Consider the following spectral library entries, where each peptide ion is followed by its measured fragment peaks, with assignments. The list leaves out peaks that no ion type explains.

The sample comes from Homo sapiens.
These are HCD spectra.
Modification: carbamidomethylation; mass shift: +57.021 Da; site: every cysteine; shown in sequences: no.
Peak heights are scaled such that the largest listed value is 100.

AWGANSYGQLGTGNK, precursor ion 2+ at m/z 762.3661
[129.102,16] (y1-18)
[147.113,11] (y1)
[159.092,15] (immonium W)
[230.129,62] (a2)
[258.123,80] (b2)
[261.156,6] (y2)
[315.144,74] (b3)
[318.179,15] (y3)
[330.141,9] (int. GANS)
[358.189,8] (a4)
[386.180,9] (b4)
[419.223,13] (y4)
[476.243,55] (y5)
[483.201,14] (b5-17)
[589.326,71] (y6)
[774.409,100] (y8)
[937.480,64] (y9)
[1024.502,59] (y10)
[1121.518,10] (y11-17)
[1138.538,63] (y11)
[1248.589,10] (y13-18)
[1249.591,26] (y13-17)
[1266.597,85] (y13)
Conf.: 99%